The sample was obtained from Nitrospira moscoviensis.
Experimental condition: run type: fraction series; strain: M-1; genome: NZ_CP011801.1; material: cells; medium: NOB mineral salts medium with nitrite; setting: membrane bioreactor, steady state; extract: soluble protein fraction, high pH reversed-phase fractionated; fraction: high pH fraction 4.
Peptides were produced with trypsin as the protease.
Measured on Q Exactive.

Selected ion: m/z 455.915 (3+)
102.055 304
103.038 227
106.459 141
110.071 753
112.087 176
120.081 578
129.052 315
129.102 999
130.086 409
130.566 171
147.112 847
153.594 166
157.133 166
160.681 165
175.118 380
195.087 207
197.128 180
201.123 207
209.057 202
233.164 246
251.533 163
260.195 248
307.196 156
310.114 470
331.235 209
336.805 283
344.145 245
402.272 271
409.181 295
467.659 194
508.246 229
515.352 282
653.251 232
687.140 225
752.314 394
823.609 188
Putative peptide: VDGHVDEVLAALK 99%
Molecular formula: C60H100N16O20
Calculated monoisotopic mass: 1364.7300 Da
Bonds covered: 8 of 12
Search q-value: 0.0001
Protein: thioredoxin-dependent peroxiredoxin (bcp, A0A0K2GAH9)
Observed mass: 1364.723 Da
Residues the ladder does not order: V1-H4, D6-E7
Peak identities:
- 102.055: immonium E
- 110.071: immonium H
- 129.102: y1-H2O
- 130.086: y1-NH3
- 147.112: y1
- 260.195: y2
- 310.114: int(DGH)
- 331.235: y3
- 344.145: int(VDE)
- 402.272: y4
- 409.181: b4
- 508.246: b5
- 515.352: y5
- 752.314: b7